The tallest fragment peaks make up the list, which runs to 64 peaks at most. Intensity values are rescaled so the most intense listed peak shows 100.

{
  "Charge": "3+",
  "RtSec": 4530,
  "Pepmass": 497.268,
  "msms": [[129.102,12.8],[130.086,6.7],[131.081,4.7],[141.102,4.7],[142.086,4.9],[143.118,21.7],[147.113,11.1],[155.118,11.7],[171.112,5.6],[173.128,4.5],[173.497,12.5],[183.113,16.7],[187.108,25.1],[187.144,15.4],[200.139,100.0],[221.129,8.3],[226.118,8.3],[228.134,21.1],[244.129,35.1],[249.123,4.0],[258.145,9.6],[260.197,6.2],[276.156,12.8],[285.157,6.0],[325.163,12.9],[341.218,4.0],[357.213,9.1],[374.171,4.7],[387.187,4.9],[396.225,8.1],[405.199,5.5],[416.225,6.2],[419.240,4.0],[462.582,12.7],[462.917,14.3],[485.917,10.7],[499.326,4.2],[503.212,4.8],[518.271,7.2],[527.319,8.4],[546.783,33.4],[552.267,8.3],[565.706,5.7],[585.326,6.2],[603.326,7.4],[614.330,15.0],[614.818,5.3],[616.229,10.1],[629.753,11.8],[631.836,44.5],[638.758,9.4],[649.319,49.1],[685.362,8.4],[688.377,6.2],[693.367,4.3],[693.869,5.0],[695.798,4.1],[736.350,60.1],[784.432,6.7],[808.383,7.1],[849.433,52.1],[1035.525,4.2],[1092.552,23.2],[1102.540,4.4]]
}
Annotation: y1 (147.113), y2 (276.156), y3 (405.199), y4 (552.267), y5 (649.319), y5(2+) (325.163), y6 (736.350), y7 (849.433), y8(2+) (518.271), y9 (1092.552), y9(2+) (546.783), y10(2+) (603.326), y11(2+) (631.836), y12(2+) (688.377), b2 (228.134), b3 (285.157), y1-H2O (129.102), y1-NH3 (130.086), y2-H2O (258.145), y3-H2O (387.187), a2 (200.139), int. LG-CO (143.118), int. LG (171.112), int. GK(+58.01) (244.129), int. LGIG (341.218), int. IGK(+58.01) (357.213), int. PFE (374.171), int. PFEE (503.212)
Plausible peptides:
1) NLGIGK(+58.01)ISPFEEK | 75%
2) anything else | 25%
Neutral mass: 1488.782 Da

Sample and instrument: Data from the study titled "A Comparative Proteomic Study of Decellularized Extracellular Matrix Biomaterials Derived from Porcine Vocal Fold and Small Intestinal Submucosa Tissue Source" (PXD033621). Source organism: Sus scrofa. Vocal fold dECM made by NaCl lysis, nuclease and isopropanol washes, then cryomilling. Lysates run as a single stacking gel band, reduced with DTT, alkylated with iodoacetic acid, trypsin digested. Nano-LC C18 3 h gradient, Orbitrap Fusion, HCD top speed. Conditions of this sample: material: vocal fold; treatment: native (not decellularized). Peptides were produced with trypsin as the protease. Measurements were performed with Orbitrap Fusion as the instrument.